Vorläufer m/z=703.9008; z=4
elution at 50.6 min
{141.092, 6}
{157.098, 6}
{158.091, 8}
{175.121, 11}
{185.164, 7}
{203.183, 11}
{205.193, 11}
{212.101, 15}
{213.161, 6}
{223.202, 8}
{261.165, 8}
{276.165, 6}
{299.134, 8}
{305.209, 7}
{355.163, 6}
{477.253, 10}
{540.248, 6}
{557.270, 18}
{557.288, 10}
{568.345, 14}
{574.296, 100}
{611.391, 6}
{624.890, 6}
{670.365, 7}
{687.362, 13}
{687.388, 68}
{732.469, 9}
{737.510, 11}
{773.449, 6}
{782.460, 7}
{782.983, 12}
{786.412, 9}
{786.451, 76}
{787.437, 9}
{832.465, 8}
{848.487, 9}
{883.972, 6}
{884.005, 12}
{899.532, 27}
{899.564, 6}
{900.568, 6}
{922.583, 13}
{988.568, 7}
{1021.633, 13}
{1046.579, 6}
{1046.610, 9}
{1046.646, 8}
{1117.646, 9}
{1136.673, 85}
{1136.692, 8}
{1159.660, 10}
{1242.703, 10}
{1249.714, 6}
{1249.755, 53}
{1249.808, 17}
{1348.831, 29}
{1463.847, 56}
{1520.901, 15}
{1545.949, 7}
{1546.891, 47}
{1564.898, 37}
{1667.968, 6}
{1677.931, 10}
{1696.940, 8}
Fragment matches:
175.121,y1
276.165,y2
574.296,y5
687.388,y6
786.451,y7
899.532,y8
1046.610,y9
1117.646,y10
737.510,b1
922.583,b3
1136.692,b5
1249.755,b6
1348.831,b7
1463.847,b8
1564.898,b9
848.487,b10++
884.005,b11++
158.091,y1-NH3
557.270,y5-NH3
670.365,y6-NH3
1546.891,b9-H2O
1677.931,b10-H2O
1159.660,b16-H2O++
185.164,int(LV-CO)
213.161,int(LV)
299.134,int(PNS)
Sequence: (itraq8)-K(itraq8)GQVDLVDTMAFLVIPNSTR, near certain
Modified residues: an iTRAQ 8-plex tag on the N-terminus and an iTRAQ 8-plex tag on K1 | Elemental formula: C111[13C]14H210N32[15N]2O36S | Theoretical neutral mass: 2811.5778 Da | Mass error: -1.3 ppm | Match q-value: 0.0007 | Protein: Titin (TTN, A0ABI8A553) | Species: Felis catus | Order not shown by the fragments: G2-Q3, V4-D5, P16-S18

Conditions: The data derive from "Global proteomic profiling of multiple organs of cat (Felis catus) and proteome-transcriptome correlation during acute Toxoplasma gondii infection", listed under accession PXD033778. The sample was prepared from Felis catus. The sample: time: 7 days post-infection. The protein sample was treated with trypsin for digestion. Spectrometer: TripleTOF 5600.